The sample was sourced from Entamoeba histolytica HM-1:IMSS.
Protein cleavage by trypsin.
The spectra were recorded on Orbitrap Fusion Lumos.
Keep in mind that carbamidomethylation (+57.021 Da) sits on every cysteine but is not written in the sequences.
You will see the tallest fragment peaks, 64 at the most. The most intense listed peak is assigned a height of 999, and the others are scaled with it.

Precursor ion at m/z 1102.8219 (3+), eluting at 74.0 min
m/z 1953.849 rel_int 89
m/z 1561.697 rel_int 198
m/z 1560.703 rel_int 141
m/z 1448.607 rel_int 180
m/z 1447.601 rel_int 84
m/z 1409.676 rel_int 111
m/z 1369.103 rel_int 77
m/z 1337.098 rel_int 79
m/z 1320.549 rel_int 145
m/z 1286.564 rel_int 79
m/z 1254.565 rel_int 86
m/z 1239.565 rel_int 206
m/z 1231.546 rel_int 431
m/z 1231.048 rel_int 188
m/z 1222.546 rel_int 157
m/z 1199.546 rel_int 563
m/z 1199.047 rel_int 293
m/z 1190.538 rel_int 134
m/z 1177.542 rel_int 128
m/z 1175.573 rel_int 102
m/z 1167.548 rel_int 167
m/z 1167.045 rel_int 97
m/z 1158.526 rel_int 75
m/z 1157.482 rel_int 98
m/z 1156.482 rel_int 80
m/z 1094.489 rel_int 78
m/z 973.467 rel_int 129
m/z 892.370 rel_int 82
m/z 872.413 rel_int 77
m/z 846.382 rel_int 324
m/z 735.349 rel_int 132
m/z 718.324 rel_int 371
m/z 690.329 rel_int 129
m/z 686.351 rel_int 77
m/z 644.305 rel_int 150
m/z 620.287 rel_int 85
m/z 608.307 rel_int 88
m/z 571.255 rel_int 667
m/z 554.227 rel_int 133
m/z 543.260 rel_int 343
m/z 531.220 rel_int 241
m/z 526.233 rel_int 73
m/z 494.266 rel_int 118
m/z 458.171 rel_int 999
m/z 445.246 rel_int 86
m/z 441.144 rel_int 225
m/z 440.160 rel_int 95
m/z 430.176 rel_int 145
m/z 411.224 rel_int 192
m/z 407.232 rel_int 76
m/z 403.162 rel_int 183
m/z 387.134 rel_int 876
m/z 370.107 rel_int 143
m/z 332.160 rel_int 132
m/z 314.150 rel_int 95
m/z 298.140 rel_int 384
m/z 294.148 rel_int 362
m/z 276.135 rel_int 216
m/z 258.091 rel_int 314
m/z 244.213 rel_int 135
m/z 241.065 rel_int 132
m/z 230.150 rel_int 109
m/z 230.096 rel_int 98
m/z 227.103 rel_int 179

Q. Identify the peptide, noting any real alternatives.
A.
1. CPEALFQPSFLGM[Oxidation]ECNGIHETTYNSIM[Oxidation]K (99%)

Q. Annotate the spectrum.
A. y2 (294.148) | y3 (407.232) | y4 (494.266) | y5 (608.307) | y7 (872.413) | y8 (973.467) | y10 (1239.565) | y10^2 (620.287) | y12 (1409.676) | y21^2 (1231.048) | b2 (258.091) | b3 (387.134) | b4 (458.171) | b5 (571.255) | b6 (718.324) | b7 (846.382) | b10 (1177.542) | y2-CH4SO (230.150) | y2-H2O (276.135) | y10-CH4SO (1175.573) | y10-NH3 (1222.546) | y21-CH4SO^2 (1199.047) | y22-NH3^2 (1286.564) | b4-H2O (440.160) | a2 (230.096) | a4 (430.176) | a5 (543.260) | a6 (690.329) | internal-PE (227.103) | internal-PEA (298.140) | internal-PSF-H2O (314.150) | internal-PSF (332.160) | internal-PEAL (411.224) | internal-PSFL (445.246) | internal-PEALFQ (686.351) | y21-CH4SO^2 isotope (1199.546) | y21^2 isotope (1231.546)

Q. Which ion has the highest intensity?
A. The ion observed at m/z 458.171 is b4. It represents the first 4 residues (CPEA), charge 1+.